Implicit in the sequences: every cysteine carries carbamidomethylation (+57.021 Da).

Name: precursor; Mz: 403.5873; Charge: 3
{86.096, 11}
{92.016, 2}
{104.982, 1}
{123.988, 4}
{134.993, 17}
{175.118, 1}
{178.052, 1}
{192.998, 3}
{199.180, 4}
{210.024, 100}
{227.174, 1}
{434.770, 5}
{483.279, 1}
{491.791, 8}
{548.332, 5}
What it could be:
1. ILNPLLDRVR (confidence 90%)
Chemical formula: C54H97N17O14
Precursor error: -0.0 ppm
Cleavages seen: 4 of 9
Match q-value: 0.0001
Order not fixed by the main ion series: P4-V9
Fragment matches: 86.096 = imm(L/I) | 491.791 = y_8++ | 434.770 = y_7++ | 548.332 = y_9++ | 199.180 = a_2+ | 483.279 = y_8-NH3++ | 227.174 = b_2+ | 175.118 = y_1+

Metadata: Organisms in this study: Homo sapiens and Mus musculus. Enzyme: trypsin. Tandem mass spectra were obtained on Q Exactive.